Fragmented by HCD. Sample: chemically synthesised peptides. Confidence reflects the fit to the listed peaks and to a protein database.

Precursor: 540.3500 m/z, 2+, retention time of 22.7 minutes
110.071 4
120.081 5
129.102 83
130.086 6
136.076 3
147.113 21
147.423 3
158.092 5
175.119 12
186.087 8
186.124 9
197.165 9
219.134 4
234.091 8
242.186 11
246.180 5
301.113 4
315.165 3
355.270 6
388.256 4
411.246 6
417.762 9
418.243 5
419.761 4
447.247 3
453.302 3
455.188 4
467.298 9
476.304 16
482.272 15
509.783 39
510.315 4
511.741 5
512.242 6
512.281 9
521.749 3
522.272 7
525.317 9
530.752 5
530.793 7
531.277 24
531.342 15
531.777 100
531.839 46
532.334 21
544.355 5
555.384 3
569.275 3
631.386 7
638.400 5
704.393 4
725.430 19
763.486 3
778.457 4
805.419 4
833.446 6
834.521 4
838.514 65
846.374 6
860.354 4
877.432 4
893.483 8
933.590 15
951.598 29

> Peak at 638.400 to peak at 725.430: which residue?
The two peaks differ by 87.030; this matches serine (S), residue mass 87.032.

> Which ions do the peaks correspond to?
147.113 y1 +K, 246.180 y2 +V, 388.256 y4 +AA, 525.317 y5 +H, 638.400 y6 +L, 725.430 y7 +S, 838.514 y8 +L, 419.761 y8(2+), 951.598 y9 +I, 476.304 y9(2+), 242.186 b2 +KI, 355.270 b3 +L, 555.384 b5 +SL, 763.486 b7 +HA, 834.521 b8 +A, 417.762 b8(2+), 933.590 b9 +V, 467.298 b9(2+), 129.102 y1-H2O, 130.086 y1-NH3, 411.246 y8-NH3(2+), 531.342 precursor-H2O(2+), 531.839 precursor-NH3(2+), 110.071 immonium H

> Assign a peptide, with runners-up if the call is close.
KILSLHAAVK
Assignment confidence: secure
Probably co-isolated: NADFSGIAKR (2+, m/z 539.79): 175.119 y1, 186.087 b2, 301.113 b3, 544.355 y5, 631.386 y6, 778.457 y7, 893.483 y8